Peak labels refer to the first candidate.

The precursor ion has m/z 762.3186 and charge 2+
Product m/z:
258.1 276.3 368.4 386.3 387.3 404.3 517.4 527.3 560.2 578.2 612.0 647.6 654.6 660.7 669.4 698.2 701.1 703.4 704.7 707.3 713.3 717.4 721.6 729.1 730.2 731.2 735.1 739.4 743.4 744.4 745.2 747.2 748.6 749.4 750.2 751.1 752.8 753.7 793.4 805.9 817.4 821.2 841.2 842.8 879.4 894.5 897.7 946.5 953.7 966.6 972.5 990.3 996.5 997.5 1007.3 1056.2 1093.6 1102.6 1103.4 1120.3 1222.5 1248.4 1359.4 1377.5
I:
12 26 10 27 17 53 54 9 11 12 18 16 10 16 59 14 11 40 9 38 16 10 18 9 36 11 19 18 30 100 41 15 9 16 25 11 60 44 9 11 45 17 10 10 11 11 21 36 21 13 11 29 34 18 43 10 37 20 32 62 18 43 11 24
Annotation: {"1120.3": "b9", "752.8": "precursor-18(2+)", "669.4": "y10(2+)", "517.4": "y4", "404.3": "y3", "817.4": "y6", "1248.4": "b10", "1007.3": "b8", "703.4": "y5", "707.3": "b6", "1093.6": "y8", "946.5": "y7", "1103.4": "b9-17", "990.3": "b8-17", "276.3": "y2", "1377.5": "b11", "612.0": "y9(2+)", "1222.5": "y9", "821.2": "b7", "578.2": "b5", "258.1": "y2-18", "1359.4": "b11-18", "560.2": "b5-18"}
Putative IDs:
- DADEM[Oxidation]ENWLQEK: 99%
Molecular formula: C63H94N16O26S; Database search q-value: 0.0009; Observed mass: 1522.623 Da; Residues whose order the peaks leave open: D1-A2

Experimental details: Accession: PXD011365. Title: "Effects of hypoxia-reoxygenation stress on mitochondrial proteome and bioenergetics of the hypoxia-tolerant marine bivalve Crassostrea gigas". Species sampled: Magallana gigas. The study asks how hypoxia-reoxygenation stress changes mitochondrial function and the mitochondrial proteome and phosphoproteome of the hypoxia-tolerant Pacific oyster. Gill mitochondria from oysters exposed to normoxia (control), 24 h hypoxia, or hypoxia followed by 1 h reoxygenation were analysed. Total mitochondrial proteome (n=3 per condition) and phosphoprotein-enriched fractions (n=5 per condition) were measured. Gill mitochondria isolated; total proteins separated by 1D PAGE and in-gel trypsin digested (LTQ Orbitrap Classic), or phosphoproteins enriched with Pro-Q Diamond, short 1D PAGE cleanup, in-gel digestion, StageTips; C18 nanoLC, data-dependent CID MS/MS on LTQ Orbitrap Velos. The sample: material: gill mitochondria. Peptides were generated by digestion with trypsin. Fragmentation used: CID. Fragment masses are of low resolution, good to about 0.5 m/z.